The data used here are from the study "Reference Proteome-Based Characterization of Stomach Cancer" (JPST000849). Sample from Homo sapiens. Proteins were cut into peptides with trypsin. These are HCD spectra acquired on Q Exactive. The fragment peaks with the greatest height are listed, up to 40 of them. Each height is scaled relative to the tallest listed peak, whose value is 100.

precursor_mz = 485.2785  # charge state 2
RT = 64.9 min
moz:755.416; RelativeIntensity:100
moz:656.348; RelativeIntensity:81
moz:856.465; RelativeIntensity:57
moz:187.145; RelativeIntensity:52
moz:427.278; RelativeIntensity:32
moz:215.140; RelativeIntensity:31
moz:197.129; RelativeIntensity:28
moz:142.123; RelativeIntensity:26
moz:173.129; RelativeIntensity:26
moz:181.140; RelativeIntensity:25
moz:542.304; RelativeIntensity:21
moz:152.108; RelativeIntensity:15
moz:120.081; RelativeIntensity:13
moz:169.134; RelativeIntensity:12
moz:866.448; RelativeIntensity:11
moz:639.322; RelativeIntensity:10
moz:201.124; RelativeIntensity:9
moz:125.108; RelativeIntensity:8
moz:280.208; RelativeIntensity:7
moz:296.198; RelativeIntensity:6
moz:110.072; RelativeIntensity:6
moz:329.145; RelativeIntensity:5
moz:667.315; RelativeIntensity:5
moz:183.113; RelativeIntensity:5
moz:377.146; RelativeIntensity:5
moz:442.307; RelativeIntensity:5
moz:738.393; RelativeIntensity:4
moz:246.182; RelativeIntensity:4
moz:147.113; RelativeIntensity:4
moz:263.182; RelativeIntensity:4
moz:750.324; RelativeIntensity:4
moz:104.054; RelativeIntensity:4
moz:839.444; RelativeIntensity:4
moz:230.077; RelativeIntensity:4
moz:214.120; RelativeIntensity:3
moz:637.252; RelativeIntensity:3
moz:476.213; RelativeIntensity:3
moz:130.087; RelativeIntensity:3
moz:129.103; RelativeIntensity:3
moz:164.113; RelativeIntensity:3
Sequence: LTVNDFVR(+6) (prob. 99%)
Modifications: a heavy SILAC label on R8; Elemental formula: C37[13C]6H70N12O13; Calculated mass: 968.5387 Da; Precursor neutral mass: 968.542 Da; Residues whose order the peaks leave open: none
Peak labels:
moz:755.416; RelativeIntensity:100; id:y(6)
moz:656.348; RelativeIntensity:81; id:y(5)
moz:856.465; RelativeIntensity:57; id:y(7)
moz:187.145; RelativeIntensity:52; id:a(2)
moz:427.278; RelativeIntensity:32; id:y(3)
moz:215.140; RelativeIntensity:31; id:b(2)
moz:197.129; RelativeIntensity:28; id:b(2)-H2O
moz:142.123; RelativeIntensity:26; id:none
moz:173.129; RelativeIntensity:26; id:TV-CO internal
moz:181.140; RelativeIntensity:25; id:y(1)
moz:542.304; RelativeIntensity:21; id:y(4)
moz:152.108; RelativeIntensity:15; id:none
moz:120.081; RelativeIntensity:13; id:imm. F
moz:169.134; RelativeIntensity:12; id:none
moz:866.448; RelativeIntensity:11; id:none
moz:639.322; RelativeIntensity:10; id:y(5)-NH3
moz:201.124; RelativeIntensity:9; id:TV internal
moz:125.108; RelativeIntensity:8; id:none
moz:280.208; RelativeIntensity:7; id:y(2)
moz:296.198; RelativeIntensity:6; id:b(3)-H2O
moz:110.072; RelativeIntensity:6; id:none
moz:329.145; RelativeIntensity:5; id:VND internal
moz:667.315; RelativeIntensity:5; id:none
moz:183.113; RelativeIntensity:5; id:TV-H2O internal
moz:377.146; RelativeIntensity:5; id:NDF internal
moz:442.307; RelativeIntensity:5; id:none
moz:738.393; RelativeIntensity:4; id:y(6)-NH3
moz:246.182; RelativeIntensity:4; id:none
moz:147.113; RelativeIntensity:4; id:none
moz:263.182; RelativeIntensity:4; id:y(2)-NH3
moz:750.324; RelativeIntensity:4; id:none
moz:104.054; RelativeIntensity:4; id:none
moz:839.444; RelativeIntensity:4; id:y(7)-NH3
moz:230.077; RelativeIntensity:4; id:ND internal
moz:214.120; RelativeIntensity:3; id:VN internal
moz:637.252; RelativeIntensity:3; id:none
moz:476.213; RelativeIntensity:3; id:VNDF internal
moz:130.087; RelativeIntensity:3; id:none
moz:129.103; RelativeIntensity:3; id:none
moz:164.113; RelativeIntensity:3; id:y(1)-NH3